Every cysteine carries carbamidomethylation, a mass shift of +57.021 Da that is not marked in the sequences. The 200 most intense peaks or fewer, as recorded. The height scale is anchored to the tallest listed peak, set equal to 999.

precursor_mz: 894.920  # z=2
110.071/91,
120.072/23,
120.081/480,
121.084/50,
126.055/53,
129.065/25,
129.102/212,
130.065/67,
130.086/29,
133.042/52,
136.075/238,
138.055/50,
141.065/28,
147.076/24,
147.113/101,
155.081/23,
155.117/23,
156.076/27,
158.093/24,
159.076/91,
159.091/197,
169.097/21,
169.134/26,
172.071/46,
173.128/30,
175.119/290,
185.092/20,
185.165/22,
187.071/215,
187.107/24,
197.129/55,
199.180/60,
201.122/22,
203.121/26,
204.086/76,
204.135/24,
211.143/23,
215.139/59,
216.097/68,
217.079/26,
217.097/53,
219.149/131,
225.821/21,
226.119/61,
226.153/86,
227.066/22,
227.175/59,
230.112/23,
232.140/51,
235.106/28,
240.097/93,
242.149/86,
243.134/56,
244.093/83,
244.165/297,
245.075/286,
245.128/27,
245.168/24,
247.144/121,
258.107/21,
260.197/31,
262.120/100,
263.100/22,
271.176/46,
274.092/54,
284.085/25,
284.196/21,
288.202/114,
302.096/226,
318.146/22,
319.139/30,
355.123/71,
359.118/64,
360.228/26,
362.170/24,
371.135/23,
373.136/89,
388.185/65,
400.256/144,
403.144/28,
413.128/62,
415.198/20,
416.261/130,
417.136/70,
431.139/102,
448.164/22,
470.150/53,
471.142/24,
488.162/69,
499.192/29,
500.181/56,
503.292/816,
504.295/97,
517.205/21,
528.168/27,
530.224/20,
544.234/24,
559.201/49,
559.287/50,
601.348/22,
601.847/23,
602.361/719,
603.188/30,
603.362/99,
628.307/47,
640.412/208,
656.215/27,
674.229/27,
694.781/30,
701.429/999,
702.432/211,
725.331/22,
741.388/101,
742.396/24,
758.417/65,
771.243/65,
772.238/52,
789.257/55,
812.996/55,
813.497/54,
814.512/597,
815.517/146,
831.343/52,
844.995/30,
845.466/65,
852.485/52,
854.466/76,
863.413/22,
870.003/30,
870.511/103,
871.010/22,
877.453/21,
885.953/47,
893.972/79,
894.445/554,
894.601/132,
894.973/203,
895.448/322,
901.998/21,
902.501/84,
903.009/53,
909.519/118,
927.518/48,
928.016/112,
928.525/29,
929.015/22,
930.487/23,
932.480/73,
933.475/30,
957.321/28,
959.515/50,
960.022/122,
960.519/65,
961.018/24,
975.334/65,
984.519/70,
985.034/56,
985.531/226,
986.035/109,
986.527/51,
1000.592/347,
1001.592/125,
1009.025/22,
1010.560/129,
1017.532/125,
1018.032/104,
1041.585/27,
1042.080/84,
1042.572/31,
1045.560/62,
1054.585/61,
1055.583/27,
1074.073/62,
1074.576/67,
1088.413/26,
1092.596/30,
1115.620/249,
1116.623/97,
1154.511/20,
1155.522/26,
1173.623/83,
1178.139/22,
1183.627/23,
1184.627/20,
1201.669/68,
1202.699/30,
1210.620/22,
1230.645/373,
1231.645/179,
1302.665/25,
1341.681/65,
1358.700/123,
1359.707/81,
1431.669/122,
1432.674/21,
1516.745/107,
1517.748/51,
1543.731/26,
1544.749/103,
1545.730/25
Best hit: GEDEQDDWIVVSQLR
Assignment confidence: 99%
Modifications: none | Molecular formula: C76H117N21O29 | Share of listed intensity explained: 47% | Protein: Tyrosine-protein kinase receptor UFO (AXL, P30530) | Position in protein: 89-103 | Species: Homo sapiens | Neutral mass: 1787.825 Da | Stretches of unproven order: G1-E2
Assigned peaks:
* 175.12 = y1
* 288.20 = y2
* 416.26 = y3
* 503.29 = y4
* 602.36 = y5
* 701.43 = y6
* 814.51 = y7
* 1000.59 = y8
* 1115.62 = y9
* 1230.65 = y10
* 1358.70 = y11
* 187.07 = b2
* 302.10 = b3
* 431.14 = b4
* 559.20 = b5
* 674.23 = b6
* 789.26 = b7
* 975.33 = b8
* 1088.41 = b9
* 158.09 = y1-NH3
* 271.18 = y2-NH3
* 1341.68 = y11-NH3
* 284.09 = b3-H2O
* 413.13 = b4-H2O
* 656.22 = b6-H2O
* 771.24 = b7-H2O
* 957.32 = b8-H2O
* 159.08 = a2
* 403.14 = a4
* 169.10 = int(VS-H2O)
* 187.11 = int(VS)
* 216.10 = int(SQ)
* 217.08 = int(ED-CO)
* 227.07 = int(ED-H2O)
* 230.11 = int(EQ-CO)
* 240.10 = int(EQ-H2O)
* 242.15 = int(QL)
* 244.09 = int(QD)
* 245.08 = int(ED)
* 258.11 = int(EQ)
* 355.12 = int(DEQ-H2O)
* 359.12 = int(QDD)
* 373.14 = int(DEQ)
* 415.20 = int(DWI)
* 417.14 = int(DDW)
* 488.16 = int(DEQD)
* 530.22 = int(DDWI)
* 159.09 = imm. W
* 504.30 = y4 M+1
* 603.36 = y5 M+1
* 702.43 = y6 M+1
* 815.52 = y7 M+1
* 1001.59 = y8 M+1
* 1116.62 = y9 M+1
* 1231.65 = y10 M+1
* 1359.71 = y11 M+1

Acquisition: Source organism: Homo sapiens. Sample conditions: material: urine; clinical group: healthy; extract: protein fraction (ultrafiltration retentate, digested); fraction: fraction 3-5; method: LC-MS/MS, Q Exactive. Ions fragmented via HCD.